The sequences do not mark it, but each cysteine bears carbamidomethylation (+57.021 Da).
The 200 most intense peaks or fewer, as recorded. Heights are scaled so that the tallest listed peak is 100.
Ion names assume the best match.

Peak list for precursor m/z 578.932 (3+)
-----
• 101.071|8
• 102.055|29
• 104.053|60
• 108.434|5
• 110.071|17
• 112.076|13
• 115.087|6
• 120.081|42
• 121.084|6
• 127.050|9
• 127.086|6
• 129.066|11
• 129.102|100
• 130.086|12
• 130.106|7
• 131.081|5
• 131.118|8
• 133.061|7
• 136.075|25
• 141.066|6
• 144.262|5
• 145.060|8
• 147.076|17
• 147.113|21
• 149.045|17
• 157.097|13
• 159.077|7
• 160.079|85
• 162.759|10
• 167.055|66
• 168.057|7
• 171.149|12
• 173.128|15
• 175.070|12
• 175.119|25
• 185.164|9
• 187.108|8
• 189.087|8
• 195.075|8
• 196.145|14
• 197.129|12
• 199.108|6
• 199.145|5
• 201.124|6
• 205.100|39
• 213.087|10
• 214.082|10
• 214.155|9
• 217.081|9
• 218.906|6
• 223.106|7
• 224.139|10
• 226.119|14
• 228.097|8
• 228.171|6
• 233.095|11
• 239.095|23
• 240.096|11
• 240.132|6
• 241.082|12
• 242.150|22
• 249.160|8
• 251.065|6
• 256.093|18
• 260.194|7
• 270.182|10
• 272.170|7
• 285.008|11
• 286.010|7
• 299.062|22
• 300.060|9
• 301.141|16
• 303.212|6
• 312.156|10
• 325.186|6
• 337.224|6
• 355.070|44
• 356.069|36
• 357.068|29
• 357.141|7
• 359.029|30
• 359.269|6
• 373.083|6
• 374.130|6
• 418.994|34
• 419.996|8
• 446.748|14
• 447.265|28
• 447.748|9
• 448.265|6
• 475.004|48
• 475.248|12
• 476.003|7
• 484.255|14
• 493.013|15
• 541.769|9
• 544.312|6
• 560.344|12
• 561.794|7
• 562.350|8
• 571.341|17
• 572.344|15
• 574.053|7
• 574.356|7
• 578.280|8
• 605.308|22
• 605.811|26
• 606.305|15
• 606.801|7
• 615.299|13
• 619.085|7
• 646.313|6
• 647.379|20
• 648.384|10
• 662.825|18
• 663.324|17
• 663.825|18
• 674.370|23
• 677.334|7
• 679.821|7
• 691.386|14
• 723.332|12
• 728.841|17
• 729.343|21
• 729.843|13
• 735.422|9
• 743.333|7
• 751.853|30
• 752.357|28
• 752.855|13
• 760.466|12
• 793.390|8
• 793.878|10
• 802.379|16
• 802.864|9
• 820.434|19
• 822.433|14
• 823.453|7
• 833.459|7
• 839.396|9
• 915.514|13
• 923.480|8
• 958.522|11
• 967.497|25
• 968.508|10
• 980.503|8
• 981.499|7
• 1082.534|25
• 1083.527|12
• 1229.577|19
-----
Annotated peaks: y1 +K (147.113), y2 +R (303.212), y4 +MK (562.350), y5 +E (691.386), y6 +E (820.434), y7 +F (967.497), y7++ (484.255), y8 +D (1082.534), y8++ (541.769), y9 +F (1229.577), y9++ (615.299), y10++ +E (679.821), y11++ +S (723.332), y12++ +G (751.853), y13++ +T (802.379), b2 +MT (233.095), y1-H2O (129.102), y1-NH3 (130.086), y5-NH3 (674.370), y7-H2O++ (475.248), y12-NH3++ (743.333), a2 (205.100), imm(E) (102.055), imm(M) (104.053), imm(F) (120.081), imm(F) isotope (121.084), y1-H2O isotope (130.106), y12++ isotope (752.357), y12++ 2nd isotope (752.855), y7 isotope (968.508)
Suggested sequence: MTGSEFDFEEMKRK
Reliability: firm
Modified residues: none | Formula: C74H115N19O25S2 | Calculated monoisotopic mass: 1733.7753 Da | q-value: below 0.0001 | Organism: Homo sapiens | Neutral mass: 1733.774 Da

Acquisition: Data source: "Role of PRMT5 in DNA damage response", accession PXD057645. Organism of origin: Homo sapiens. The study examines PRMT5, a symmetric arginine dimethyltransferase, and its interacting nuclear and mitochondrial proteins in human cells, and evaluates arginine methylation of these partners. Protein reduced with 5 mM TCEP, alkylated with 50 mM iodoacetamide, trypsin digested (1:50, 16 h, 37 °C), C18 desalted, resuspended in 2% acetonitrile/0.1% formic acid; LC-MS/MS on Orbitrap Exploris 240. The enzyme used for digestion was trypsin. Mass spectrometer: Orbitrap Exploris 240. Fragmentation method: HCD.